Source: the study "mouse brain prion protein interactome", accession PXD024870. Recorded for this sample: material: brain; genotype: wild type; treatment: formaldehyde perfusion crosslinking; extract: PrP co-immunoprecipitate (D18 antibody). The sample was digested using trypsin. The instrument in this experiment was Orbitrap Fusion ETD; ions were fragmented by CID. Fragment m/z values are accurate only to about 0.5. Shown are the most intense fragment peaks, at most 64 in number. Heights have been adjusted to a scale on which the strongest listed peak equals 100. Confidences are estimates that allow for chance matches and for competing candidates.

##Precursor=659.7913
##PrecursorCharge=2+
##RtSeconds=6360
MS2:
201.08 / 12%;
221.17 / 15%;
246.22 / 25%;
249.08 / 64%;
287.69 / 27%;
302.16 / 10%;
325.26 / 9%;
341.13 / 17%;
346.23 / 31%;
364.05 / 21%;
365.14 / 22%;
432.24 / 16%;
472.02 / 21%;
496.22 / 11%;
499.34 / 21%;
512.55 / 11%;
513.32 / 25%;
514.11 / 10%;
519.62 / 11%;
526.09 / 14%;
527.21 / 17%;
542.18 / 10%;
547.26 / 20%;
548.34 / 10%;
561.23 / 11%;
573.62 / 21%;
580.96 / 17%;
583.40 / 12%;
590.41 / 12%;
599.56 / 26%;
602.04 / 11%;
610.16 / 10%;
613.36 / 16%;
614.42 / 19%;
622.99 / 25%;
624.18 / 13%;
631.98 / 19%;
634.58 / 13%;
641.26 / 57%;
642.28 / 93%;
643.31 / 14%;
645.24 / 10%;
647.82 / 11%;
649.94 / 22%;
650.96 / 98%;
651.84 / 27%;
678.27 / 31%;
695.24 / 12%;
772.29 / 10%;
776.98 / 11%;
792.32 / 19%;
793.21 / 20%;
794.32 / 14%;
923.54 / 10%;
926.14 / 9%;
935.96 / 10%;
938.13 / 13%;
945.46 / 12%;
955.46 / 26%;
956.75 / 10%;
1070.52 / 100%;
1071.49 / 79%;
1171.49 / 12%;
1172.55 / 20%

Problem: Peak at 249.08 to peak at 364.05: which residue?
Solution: A gap of 114.97 fits aspartate (D), residue mass 115.03.

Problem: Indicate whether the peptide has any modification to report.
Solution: Nope.

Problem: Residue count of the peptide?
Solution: Residue count: 10.

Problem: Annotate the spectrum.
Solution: y8 = 1070.52 | prec-H2O(2+) = 650.96 | y8 iso1 = 1071.49 | b2 = 249.08 | b5 = 641.26 | b3-H2O = 346.23 | y5 = 678.27 | y7 = 955.46 | y2 = 246.22 | b3 = 364.05 | b9 = 1172.55 | y4 = 547.26 | y6 = 792.32 | b4 = 527.21 | y3 = 432.24 | a2 = 221.17 | y9 = 1171.49 | b6 = 772.29

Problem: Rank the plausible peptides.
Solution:
  FTDYNMDWVK - 99%

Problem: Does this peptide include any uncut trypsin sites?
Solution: No.